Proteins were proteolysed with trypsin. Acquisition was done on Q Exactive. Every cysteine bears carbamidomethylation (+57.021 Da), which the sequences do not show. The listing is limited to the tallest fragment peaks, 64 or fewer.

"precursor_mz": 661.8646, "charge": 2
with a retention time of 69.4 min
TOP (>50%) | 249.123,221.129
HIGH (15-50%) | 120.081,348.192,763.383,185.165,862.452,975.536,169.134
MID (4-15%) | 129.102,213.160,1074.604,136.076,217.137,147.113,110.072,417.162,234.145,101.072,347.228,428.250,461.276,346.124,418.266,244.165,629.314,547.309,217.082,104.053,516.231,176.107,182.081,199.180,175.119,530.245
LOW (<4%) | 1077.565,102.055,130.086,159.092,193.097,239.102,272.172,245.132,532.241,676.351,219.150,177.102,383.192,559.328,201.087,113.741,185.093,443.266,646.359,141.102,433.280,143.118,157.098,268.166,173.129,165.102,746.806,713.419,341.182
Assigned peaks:
y1 +K 147.11
y2 +S 234.15
y3 +I 347.23
y4 +A 418.27
y5 +E 547.31
y6 +E 676.35
y7 +S 763.38
y8 +V 862.45
y9 +L 975.54
y10 +V 1074.60
b2 +TF 249.12
b3 +V 348.19
b4 +L 461.28
y1-H2O 129.10
y1-NH3 130.09
b4-H2O 443.27
a2 221.13
a4 433.28
internal VL-CO 185.17
internal EA 201.09
internal VL 213.16
internal SE 217.08
internal SEE 346.12
internal SEEA 417.16
E immonium 102.06
F immonium 120.08
Candidates:
#1 TFVLVSEEAISK (99%)
Modifications: none; Chemical formula: C60H99N13O20; Theoretical neutral mass: 1321.7129 Da; Backbone bonds with an ion: 10 of 11; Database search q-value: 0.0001; Measured neutral mass: 1321.715 Da; Stretches of unproven order: T1-F2